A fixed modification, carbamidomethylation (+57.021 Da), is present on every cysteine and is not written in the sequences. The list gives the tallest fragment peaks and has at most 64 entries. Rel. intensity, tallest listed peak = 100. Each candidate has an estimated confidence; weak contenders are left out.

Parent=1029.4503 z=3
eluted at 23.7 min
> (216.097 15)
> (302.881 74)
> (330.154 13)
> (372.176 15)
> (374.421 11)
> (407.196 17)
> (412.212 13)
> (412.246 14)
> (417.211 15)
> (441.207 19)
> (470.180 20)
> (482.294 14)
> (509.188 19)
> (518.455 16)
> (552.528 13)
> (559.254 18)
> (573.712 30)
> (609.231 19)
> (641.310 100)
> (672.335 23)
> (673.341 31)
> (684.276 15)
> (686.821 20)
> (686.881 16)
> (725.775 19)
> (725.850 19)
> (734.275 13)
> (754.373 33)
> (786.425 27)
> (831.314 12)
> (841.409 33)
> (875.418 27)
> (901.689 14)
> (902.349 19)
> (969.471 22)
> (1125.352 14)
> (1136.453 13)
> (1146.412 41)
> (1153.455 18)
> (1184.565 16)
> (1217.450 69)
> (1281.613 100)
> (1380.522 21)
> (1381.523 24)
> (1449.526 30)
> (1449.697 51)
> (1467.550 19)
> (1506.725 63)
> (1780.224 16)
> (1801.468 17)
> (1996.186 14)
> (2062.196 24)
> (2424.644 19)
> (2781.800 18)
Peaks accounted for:
- 641.310: y11++
- 1281.613: y11
- 1217.450: b11
- 1506.725: y14
- 1449.697: y13
- 1146.412: b10
- 754.373: y6
- 841.409: y7
- 1449.526: b13-H2O
- 573.712: b10++
- 1381.523: b12 isotope
- 969.471: y8
- 1380.522: b12
- 470.180: b4
- 902.349: b8
- 1467.550: b13
- 725.775: b13-NH3++
- 509.188: b9++
- 609.231: b11++
- 441.207: internal PSQQ
- 1153.455: b11-CH4SO
- 407.196: y3
- 1184.565: y10
- 684.276: b6
- 216.097: internal SQ
- 734.275: b13++
- 831.314: b7
Proposed sequence: NSMHVDM[+15.9949]ADEAYSIGPAPSQQSYLAMEK (prob. 0.99)
PTMs: oxidation on M7 | Molecular formula: C130H200N34O47S3 | Mass error: -5.7 ppm | From protein: Methylcrotonoyl-CoA carboxylase subunit alpha, mitochondrial (Mccc1, Q99MR8) | Protein positions: 81-108 | Precursor neutral mass: 3085.329 Da | Order taken from the database: N1-H4, V5-D6, P16-A17, S19-Q20, Y23-A25, M26-K28

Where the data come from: The sample was sourced from Mus musculus. Experimental condition: treatment: anti-MCCA antibody pull-down. The proteins underwent trypsin digestion. Acquisition: HCD on Q Exactive.